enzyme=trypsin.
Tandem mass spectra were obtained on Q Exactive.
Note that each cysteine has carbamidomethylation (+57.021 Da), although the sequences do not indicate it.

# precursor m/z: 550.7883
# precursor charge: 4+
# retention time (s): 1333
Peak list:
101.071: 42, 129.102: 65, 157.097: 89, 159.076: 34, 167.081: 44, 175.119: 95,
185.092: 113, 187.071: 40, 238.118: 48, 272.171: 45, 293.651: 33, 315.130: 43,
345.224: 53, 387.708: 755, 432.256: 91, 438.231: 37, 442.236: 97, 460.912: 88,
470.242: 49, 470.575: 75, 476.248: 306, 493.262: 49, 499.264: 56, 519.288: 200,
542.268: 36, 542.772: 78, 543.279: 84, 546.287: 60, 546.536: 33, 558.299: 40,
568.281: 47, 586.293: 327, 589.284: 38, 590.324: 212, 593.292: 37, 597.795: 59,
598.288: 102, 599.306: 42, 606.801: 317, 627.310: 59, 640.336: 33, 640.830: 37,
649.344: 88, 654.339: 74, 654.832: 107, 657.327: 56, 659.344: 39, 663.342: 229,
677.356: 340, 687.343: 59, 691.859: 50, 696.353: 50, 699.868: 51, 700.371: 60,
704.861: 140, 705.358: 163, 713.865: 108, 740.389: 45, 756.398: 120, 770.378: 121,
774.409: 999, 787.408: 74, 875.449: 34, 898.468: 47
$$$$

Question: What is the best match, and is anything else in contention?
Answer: GRVEGSPSKGEQLTPSASSAVR [0.99]

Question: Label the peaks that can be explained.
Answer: 101.071: immonium Q, 157.097: int. SP-CO, 159.076: int. SA, 167.081: int. SP-H2O, 175.119: y1, 185.092: int. SP, 187.071: int. EG, 293.651: b6++, 315.130: int. GEQ, 345.224: y3, 387.708: y8++, 432.256: y4, 438.231: y9++, 442.236: b4, 476.248: b14+++, 499.264: b5, 519.288: y5, 542.772: b11++, 543.279: b11++ iso1, 546.287: prec-H2O++++, 546.536: prec-NH3++++, 558.299: a6, 568.281: b6-H2O, 586.293: b6, 590.324: y6, 597.795: b12-H2O++, 598.288: b12-NH3++, 606.801: b12++, 627.310: int. PSKGEQ, 654.339: b13-H2O++, 654.832: b13-NH3++, 659.344: y7-H2O, 663.342: b13++, 677.356: y7, 704.861: b14-H2O++, 705.358: b14-NH3++, 713.865: b14++, 756.398: y8-H2O, 770.378: b8, 774.409: y8, 875.449: y9, 898.468: b9

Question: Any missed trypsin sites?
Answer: Missed after R2 and K9; count 2.

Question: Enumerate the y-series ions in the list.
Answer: y1, y3, y4, y5, y6, y7, y8 and y9.

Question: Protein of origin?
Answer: Uncharacterized protein (BN1205_025860, A0A0F7V1R0), residues 2 to 23.

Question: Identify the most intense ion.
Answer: m/z 774.409 is identified as y8, representing the last 8 residues (PSASSAVR), charge 1+.